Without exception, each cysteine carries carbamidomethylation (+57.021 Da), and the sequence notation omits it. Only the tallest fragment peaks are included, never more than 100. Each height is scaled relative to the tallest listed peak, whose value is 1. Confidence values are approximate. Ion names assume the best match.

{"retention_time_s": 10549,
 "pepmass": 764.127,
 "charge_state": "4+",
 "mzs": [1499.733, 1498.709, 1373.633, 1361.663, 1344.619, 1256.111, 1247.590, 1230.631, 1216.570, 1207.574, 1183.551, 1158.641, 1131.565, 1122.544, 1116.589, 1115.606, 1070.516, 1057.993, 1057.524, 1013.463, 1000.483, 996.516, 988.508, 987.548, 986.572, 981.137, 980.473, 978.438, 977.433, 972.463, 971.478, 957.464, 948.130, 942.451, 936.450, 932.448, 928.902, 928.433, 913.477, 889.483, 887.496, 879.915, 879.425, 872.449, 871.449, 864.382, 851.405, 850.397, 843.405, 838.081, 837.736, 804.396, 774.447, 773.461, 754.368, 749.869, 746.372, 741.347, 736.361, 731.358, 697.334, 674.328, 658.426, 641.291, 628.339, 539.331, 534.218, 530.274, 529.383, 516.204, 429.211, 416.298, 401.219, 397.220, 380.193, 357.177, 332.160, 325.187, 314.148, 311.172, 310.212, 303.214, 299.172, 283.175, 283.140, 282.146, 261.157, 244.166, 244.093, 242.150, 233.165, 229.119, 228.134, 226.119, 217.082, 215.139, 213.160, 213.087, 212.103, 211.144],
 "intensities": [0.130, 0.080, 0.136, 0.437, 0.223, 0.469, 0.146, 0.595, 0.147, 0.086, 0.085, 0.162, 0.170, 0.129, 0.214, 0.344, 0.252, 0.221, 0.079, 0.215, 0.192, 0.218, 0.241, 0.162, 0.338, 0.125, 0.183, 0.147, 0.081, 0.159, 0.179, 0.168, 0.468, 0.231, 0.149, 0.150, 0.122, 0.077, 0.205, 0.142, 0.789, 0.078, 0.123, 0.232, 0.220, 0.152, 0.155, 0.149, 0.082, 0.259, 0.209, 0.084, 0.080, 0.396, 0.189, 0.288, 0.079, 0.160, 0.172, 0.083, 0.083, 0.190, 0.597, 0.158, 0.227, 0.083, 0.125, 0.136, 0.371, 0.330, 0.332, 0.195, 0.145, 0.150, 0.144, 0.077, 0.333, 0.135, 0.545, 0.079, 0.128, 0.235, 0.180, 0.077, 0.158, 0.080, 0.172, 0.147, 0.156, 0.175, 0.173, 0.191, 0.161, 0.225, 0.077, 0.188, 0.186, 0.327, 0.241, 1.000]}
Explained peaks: 211.14 (b2), 282.15 (internal PPS), 303.21 (y2), 314.15 (internal PSF-H2O), 332.16 (internal PSF), 397.22 (internal PGNK), 416.30 (y3), 429.21 (internal PPSF), 529.38 (y4), 641.29 (internal PGNKDE), 658.43 (y5), 749.87 (y12 2+), 773.46 (y6), 837.74 (y21 3+), 879.43 (y14 2+), 887.50 (y7), 948.13 (y24 3+), 980.47 (y25 3+), 986.57 (y8), 1000.48 (y16 2+), 1057.99 (y17 2+), 1115.61 (y9), 1207.57 (y20 2+), 1230.63 (y10), 1247.59 (y21-NH3 2+), 1256.11 (y21 2+), 1361.66 (y11)
Leading candidate: LPPSFPGNKDELMQHMDEVNDELIRK via the M+1 peak [0.90]
Molecular formula: C132H210N36O43S2 | Protein match: Epidermal growth factor receptor kinase substrate 8-like protein 2 (EPS8L2, Q9H6S3) | Organism: Homo sapiens | Measured neutral mass: 3052.479 Da (M+1 peak)

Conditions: Sample species: Homo sapiens. Recorded for this sample: material: cell line; strain: OVKATE. Protease used: trypsin. Fragmentation method: HCD.